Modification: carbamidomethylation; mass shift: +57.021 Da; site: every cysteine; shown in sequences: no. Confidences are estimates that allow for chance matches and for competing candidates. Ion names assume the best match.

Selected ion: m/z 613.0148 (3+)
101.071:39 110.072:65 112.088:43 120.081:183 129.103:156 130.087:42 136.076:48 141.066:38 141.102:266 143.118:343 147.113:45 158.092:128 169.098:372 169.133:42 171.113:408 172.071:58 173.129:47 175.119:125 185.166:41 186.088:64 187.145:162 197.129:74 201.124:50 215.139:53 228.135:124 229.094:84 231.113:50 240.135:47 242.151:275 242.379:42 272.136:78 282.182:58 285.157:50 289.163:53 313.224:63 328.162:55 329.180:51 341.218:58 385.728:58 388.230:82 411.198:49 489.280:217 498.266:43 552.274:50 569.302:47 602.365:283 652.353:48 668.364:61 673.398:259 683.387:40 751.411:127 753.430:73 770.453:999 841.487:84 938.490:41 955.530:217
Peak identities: 770.453: y7, 171.113: b2, 169.098: internal-AP, 143.118: a2, 602.365: y5, 242.151: b3, 141.102: internal-AP-28, 673.398: y6, 955.530: y9, 489.280: y4, 187.145: internal-TI-28, 158.092: y1-17, 751.411: b9-18, 175.119: y1, 228.135: internal-IN, 229.094: internal-NGG, 841.487: y8, 388.230: y3, 272.136: y2-17, 197.129: internal-TI-18, 753.430: y7-17, 186.088: internal-NA, 313.224: a4, 668.364: b8, 282.182: internal-PAL, 341.218: b4, 385.728: y7^2, 172.071: internal-NG, 328.162: internal-VNGG, 289.163: y2, 215.139: internal-TI, 329.180: internal-TIN, 285.157: internal-AVN, 552.274: b7-17, 201.124: internal-VT, 240.135: internal-APA, 173.129: internal-VT-28, 569.302: b7, 112.088: immonium R-17, 938.490: y9-17, 683.387: y14-17^2
Peptide: VAAVNGGVTINAPALTVNR [confident]
Formula: C79H137N25O25
Theoretical neutral mass: 1836.0217 Da
Mass error: +0.4 ppm
Cleavages seen: 14 of 18
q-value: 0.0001
From protein: Beta-ketothiolase BktB (bktB, Q0KBP1)
Location: 70-88
Organism: Cupriavidus necator
Neutral mass: 1836.023 Da
Residues whose order the peaks leave open: V1-A2, N5-G7, T9-I10

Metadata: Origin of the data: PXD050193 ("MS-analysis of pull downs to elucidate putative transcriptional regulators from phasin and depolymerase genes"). organism=Cupriavidus necator H16. Sample details: strain: Re2058/pCB113 (derived from H16); material: promoter pull-down eluate from crude protein extract; medium: mineral salts medium with canola oil and urea; treatment: promoter DNA pull-down. Peptides were produced with trypsin as the protease. The data come from Q Exactive HF. These are deconvoluted peaks, so an ion of higher charge, the precursor included, can appear at its 1+ m/z.